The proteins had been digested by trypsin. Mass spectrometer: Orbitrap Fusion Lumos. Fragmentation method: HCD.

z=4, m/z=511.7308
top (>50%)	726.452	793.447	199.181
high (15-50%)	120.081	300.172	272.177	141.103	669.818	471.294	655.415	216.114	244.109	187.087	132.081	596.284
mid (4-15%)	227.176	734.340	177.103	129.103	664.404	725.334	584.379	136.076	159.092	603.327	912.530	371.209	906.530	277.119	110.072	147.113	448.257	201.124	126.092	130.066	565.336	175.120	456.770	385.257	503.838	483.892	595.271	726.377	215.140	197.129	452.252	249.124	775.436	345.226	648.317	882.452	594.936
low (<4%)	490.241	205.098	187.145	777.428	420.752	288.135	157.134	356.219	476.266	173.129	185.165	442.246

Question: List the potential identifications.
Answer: GWEGFEFGDHYDKMGIR (confidence 99%)

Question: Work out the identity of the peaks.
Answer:
immonium H	110.072
immonium F	120.081
immonium Y	136.076
immonium W	159.092
y1	175.120
a2	216.114
b2	244.109
y3	345.226
y4	476.266
y10++	596.284
y11++	669.818
y12-H2O++	725.334
y12++	734.340
y7	882.452
Probably mixed in: LIEVLTGFK, 2+, precursor 510.31. Ions: y1 147.113, b2 227.176, b3 356.219, y4 452.252, y5 565.336, y6 664.404, y7 793.447, y8 906.530